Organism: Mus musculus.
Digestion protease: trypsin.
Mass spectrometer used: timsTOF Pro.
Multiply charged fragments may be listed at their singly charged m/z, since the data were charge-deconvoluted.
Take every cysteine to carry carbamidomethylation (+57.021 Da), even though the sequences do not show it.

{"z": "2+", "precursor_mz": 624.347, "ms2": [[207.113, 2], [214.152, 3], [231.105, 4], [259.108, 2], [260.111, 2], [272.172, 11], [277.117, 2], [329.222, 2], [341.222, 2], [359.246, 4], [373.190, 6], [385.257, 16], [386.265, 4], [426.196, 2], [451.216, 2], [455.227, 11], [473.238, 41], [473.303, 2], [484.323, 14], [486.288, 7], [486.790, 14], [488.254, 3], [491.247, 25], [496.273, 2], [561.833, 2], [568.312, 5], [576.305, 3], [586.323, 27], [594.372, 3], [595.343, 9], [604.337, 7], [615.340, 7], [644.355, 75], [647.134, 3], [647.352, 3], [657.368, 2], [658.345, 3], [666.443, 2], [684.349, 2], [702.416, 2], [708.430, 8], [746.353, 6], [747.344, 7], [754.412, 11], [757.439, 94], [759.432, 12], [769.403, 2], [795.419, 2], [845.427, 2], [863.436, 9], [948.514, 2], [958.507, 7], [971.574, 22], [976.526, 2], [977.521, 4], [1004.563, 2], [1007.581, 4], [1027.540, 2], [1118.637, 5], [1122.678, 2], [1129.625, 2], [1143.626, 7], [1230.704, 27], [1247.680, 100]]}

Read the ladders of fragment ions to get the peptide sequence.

Precursor neutral mass is 1246.679 Da (m/z 624.347, charge state 2+).

y series, reading in from the C-terminus, initial value water plus a proton (19.018):
y2 272.172: +253.154 = a gap consistent with P + R
y3 385.257: +113.085 = L/I
y4 484.323: +99.066 = V
y5 644.355: +160.032 = C(+57.02)
y6 757.439: +113.084 = L/I
y ion 971.574: +214.135 = a gap consistent with L/I + T
y ion 1118.637: +147.063 = F
Last y -> MH+ (whole peptide): 129.05 = E

The b series goes from the N-terminus, and its starting value is a proton (1.007):
b2 277.117: +276.110 = a gap consistent with E + F
b ion 491.247: +214.130 = a gap consistent with L/I + T
b ion 604.337: +113.090 = L/I
b ion 863.436: +259.099 = a gap consistent with C(+57.02) + V, or M + Q
b ion 976.526: +113.090 = L/I
From the final b ion to the full peptide (MH+, water subtracted): 253.15 = a gap consistent with P + R

These singly charged ions give only part of the sequence: EF[214.130]LCVL[253.154]. Any L could be I.

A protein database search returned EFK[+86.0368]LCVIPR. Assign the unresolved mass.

The gap of 214.130 is K[+86.0368], calculated 214.132.
The gap of 253.154 is PR, calculated 253.154.
Calculated mass 1246.674 Da; observed 1246.679 Da.

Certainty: 0.90
Peak labels:
259.108	b2-H2O
272.172	y2
277.117	b2
373.190	internal LCV
385.257	y3
473.238	b3-H2O
484.323	y4
486.288	y7++
488.254	internal K[+86.0368]LC
491.247	b3
586.323	b4-H2O
604.337	b4
615.340	parent-H2O++
644.355	y5
746.353	b5-H2O
747.344	b5-NH3
757.439	y6
845.427	b6-H2O
863.436	b6
958.507	b7-H2O
971.574	y7
976.526	b7
1118.637	y8
1247.680	parent